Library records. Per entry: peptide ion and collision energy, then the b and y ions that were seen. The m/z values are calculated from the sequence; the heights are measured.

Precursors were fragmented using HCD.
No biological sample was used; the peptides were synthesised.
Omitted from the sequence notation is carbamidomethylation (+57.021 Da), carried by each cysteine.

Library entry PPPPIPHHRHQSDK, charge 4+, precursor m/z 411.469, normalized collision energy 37
m/z=147.11 | rel_int=101 | ion=y1
m/z=195.11 | rel_int=258 | ion=b2
m/z=262.14 | rel_int=53 | ion=y2
m/z=292.17 | rel_int=86 | ion=b3
m/z=349.17 | rel_int=107 | ion=y3
m/z=389.22 | rel_int=116 | ion=b4
m/z=451.24 | rel_int=24 | ion=y11³⁺
m/z=454.23 | rel_int=193 | ion=y7²⁺
m/z=477.23 | rel_int=29 | ion=y4
m/z=483.59 | rel_int=112 | ion=y12³⁺
m/z=502.30 | rel_int=104 | ion=b5
m/z=522.76 | rel_int=286 | ion=y8²⁺
m/z=571.28 | rel_int=999 | ion=y9²⁺
m/z=614.29 | rel_int=98 | ion=y5
m/z=627.83 | rel_int=87 | ion=y10²⁺
m/z=676.35 | rel_int=251 | ion=y11²⁺
m/z=724.88 | rel_int=85 | ion=y12²⁺
m/z=770.39 | rel_int=113 | ion=y6
m/z=907.45 | rel_int=316 | ion=y7
m/z=1044.51 | rel_int=64 | ion=y8
m/z=1141.56 | rel_int=229 | ion=y9

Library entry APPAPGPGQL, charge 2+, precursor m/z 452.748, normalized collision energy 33
m/z=132.10 | rel_int=763 | ion=y1
m/z=169.10 | rel_int=716 | ion=b2
m/z=260.16 | rel_int=72 | ion=y2
m/z=266.15 | rel_int=882 | ion=b3
m/z=337.19 | rel_int=561 | ion=b4
m/z=414.23 | rel_int=284 | ion=y4
m/z=434.24 | rel_int=92 | ion=b5
m/z=471.26 | rel_int=160 | ion=y5
m/z=491.26 | rel_int=751 | ion=b6
m/z=568.31 | rel_int=999 | ion=y6
m/z=639.35 | rel_int=47 | ion=y7
m/z=645.34 | rel_int=218 | ion=b8
m/z=736.40 | rel_int=61 | ion=y8
m/z=773.39 | rel_int=210 | ion=b9

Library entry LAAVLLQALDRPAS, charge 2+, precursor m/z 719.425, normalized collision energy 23
m/z=106.05 | rel_int=4 | ion=y1
m/z=185.13 | rel_int=116 | ion=b2
m/z=256.17 | rel_int=288 | ion=b3
m/z=274.14 | rel_int=999 | ion=y3
m/z=355.23 | rel_int=560 | ion=b4
m/z=430.24 | rel_int=362 | ion=y4
m/z=468.32 | rel_int=612 | ion=b5
m/z=485.77 | rel_int=11 | ion=y9²⁺
m/z=542.31 | rel_int=36 | ion=y10²⁺
m/z=545.27 | rel_int=609 | ion=y5
m/z=581.40 | rel_int=450 | ion=b6
m/z=582.86 | rel_int=405 | ion=b11²⁺
m/z=591.85 | rel_int=71 | ion=y11²⁺
m/z=627.36 | rel_int=81 | ion=y12²⁺
m/z=631.39 | rel_int=46 | ion=b12²⁺
m/z=658.35 | rel_int=511 | ion=y6
m/z=666.90 | rel_int=221 | ion=b13²⁺
m/z=709.46 | rel_int=259 | ion=b7
m/z=729.39 | rel_int=589 | ion=y7
m/z=780.50 | rel_int=310 | ion=b8
m/z=857.45 | rel_int=711 | ion=y8
m/z=893.58 | rel_int=220 | ion=b9
m/z=970.53 | rel_int=635 | ion=y9
m/z=1008.61 | rel_int=160 | ion=b10
m/z=1083.62 | rel_int=519 | ion=y10
m/z=1164.71 | rel_int=760 | ion=b11
m/z=1182.68 | rel_int=84 | ion=y11
m/z=1253.72 | rel_int=54 | ion=y12
m/z=1324.76 | rel_int=9 | ion=y13

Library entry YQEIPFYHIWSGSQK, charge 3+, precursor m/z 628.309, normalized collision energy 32
m/z=147.11 | rel_int=103 | ion=y1
m/z=275.17 | rel_int=27 | ion=y2
m/z=292.13 | rel_int=425 | ion=b2
m/z=362.20 | rel_int=24 | ion=y3
m/z=403.21 | rel_int=8 | ion=y7²⁺
m/z=419.22 | rel_int=50 | ion=y4
m/z=421.17 | rel_int=250 | ion=b3
m/z=471.74 | rel_int=77 | ion=y8²⁺
m/z=506.26 | rel_int=135 | ion=y5
m/z=534.26 | rel_int=25 | ion=b4
m/z=553.27 | rel_int=83 | ion=y9²⁺
m/z=626.81 | rel_int=68 | ion=y10²⁺
m/z=675.34 | rel_int=999 | ion=y11²⁺
m/z=692.34 | rel_int=293 | ion=y6
m/z=731.88 | rel_int=109 | ion=y12²⁺
m/z=761.36 | rel_int=10 | ion=b12²⁺
m/z=778.38 | rel_int=24 | ion=b6
m/z=796.40 | rel_int=47 | ion=y13²⁺
m/z=805.42 | rel_int=190 | ion=y7
m/z=860.43 | rel_int=10 | ion=y14²⁺
m/z=942.48 | rel_int=178 | ion=y8
m/z=1105.54 | rel_int=99 | ion=y9
m/z=1252.61 | rel_int=48 | ion=y10
m/z=1349.66 | rel_int=119 | ion=y11

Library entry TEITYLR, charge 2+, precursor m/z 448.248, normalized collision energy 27
m/z=175.12 | rel_int=63 | ion=y1
m/z=231.10 | rel_int=853 | ion=b2
m/z=276.66 | rel_int=18 | ion=y4²⁺
m/z=288.20 | rel_int=57 | ion=y2
m/z=333.20 | rel_int=32 | ion=y5²⁺
m/z=344.18 | rel_int=48 | ion=b3
m/z=397.72 | rel_int=3 | ion=y6²⁺
m/z=445.23 | rel_int=16 | ion=b4
m/z=451.27 | rel_int=159 | ion=y3
m/z=552.31 | rel_int=641 | ion=y4
m/z=608.29 | rel_int=1 | ion=b5
m/z=665.40 | rel_int=999 | ion=y5
m/z=794.44 | rel_int=68 | ion=y6

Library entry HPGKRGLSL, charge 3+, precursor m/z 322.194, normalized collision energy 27
m/z=110.07 | rel_int=999 | ion=H immonium
m/z=132.10 | rel_int=278 | ion=y1
m/z=219.13 | rel_int=108 | ion=y2
m/z=235.12 | rel_int=172 | ion=b2
m/z=288.67 | rel_int=9 | ion=b5²⁺
m/z=317.18 | rel_int=28 | ion=b6²⁺
m/z=365.73 | rel_int=16 | ion=y7²⁺
m/z=373.72 | rel_int=92 | ion=b7²⁺
m/z=414.26 | rel_int=540 | ion=y8²⁺
m/z=417.24 | rel_int=301 | ion=b8²⁺
m/z=545.34 | rel_int=10 | ion=y5
m/z=673.44 | rel_int=15 | ion=y6
m/z=730.46 | rel_int=93 | ion=y7